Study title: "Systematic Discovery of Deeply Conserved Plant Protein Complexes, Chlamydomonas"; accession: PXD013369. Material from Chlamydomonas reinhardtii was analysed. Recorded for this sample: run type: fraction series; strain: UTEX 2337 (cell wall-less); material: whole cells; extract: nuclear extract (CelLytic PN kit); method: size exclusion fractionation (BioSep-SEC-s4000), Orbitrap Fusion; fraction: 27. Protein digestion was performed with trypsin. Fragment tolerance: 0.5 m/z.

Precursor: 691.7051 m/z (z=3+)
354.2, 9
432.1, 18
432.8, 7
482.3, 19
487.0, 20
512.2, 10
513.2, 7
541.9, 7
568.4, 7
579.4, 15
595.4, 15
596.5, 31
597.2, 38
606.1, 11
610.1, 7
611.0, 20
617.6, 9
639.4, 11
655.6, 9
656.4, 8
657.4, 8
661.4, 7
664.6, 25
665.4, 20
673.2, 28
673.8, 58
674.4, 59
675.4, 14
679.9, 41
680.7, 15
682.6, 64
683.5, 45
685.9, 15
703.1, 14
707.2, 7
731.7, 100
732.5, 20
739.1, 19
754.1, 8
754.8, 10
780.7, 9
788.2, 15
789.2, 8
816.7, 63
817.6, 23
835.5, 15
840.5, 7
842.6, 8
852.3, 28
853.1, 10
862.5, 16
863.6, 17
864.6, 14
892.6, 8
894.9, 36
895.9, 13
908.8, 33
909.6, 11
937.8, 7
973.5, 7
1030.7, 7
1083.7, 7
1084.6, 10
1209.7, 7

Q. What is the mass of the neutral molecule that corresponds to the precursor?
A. The m/z less the proton mass (1.00728), all multiplied by 3, is 2072.093 Da.

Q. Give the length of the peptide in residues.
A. Length: 20 residues.

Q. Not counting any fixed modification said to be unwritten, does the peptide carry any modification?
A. No.

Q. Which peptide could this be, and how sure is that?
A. {"QELAGLGGYLVHGAQPHLGR": "secure"}

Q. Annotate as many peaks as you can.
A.
- b_3-NH3 or y_6²⁺, 354.2
- y_4, 482.3
- y_9²⁺, 487.0
- y_17³⁺, 568.4
- y_5, 579.4
- b_6-NH3, 595.4
- y_18³⁺, 606.1
- b_12-H2O²⁺, 611.0
- b_13-H2O²⁺, 639.4
- y_12²⁺, 674.4
- precursor-H2O³⁺, 685.9
- y_13²⁺, 703.1
- y_6, 707.2
- y_14²⁺, 731.7
- y_15²⁺, 788.2
- y_16²⁺, 816.7
- y_8, 835.5
- y_17²⁺, 852.3
- y_18²⁺, 908.8
- y_19²⁺, 973.5
- b_11-H2O, 1083.7

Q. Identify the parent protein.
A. Uncharacterized protein (CHLRE_16g679900v5, A0A2K3CV53), residues 371 to 390.